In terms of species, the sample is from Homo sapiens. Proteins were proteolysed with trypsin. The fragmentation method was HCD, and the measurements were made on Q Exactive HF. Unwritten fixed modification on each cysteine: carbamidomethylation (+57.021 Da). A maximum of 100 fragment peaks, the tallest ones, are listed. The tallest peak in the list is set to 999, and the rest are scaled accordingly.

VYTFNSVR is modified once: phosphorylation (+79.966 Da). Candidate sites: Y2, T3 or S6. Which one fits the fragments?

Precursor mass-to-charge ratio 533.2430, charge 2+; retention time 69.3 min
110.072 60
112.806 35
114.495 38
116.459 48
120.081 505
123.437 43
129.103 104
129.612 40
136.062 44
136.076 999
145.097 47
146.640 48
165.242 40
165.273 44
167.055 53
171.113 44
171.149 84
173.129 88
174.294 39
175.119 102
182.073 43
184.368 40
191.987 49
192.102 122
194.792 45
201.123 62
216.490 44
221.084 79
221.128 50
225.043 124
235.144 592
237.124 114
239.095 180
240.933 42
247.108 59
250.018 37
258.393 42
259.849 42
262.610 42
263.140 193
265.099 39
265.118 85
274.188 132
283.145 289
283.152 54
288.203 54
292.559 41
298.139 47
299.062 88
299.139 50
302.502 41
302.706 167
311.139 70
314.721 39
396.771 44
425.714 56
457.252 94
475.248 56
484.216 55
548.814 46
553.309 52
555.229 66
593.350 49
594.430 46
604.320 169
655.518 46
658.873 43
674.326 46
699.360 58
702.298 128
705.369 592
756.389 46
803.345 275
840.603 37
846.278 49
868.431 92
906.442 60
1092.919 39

Supporting ion data: y4 at 555.229 and y5 at 702.298. Fit: S6, not T3. There is a fit between b2 at 263.140, y5 at 702.298 and y6 at 803.345 and S6, and none between b2 at 263.140, y5 at 702.298 and y6 at 803.345 and Y2. Position of the modification: S6. Written out: VYTFNS[Phospho]VR.

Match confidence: very strong
Labelled peaks:
F immonium	120.08
Y immonium	136.08
y1	175.12
a2	235.14
int(YT-28)	237.12
int(YT-18)	247.11
b2	263.14
int(YT)	265.12
y2	274.19
y4-98	457.25
y4	555.23
y5-98	604.32
y5	702.30
y6-98	705.37
y6	803.35
y7-98	868.43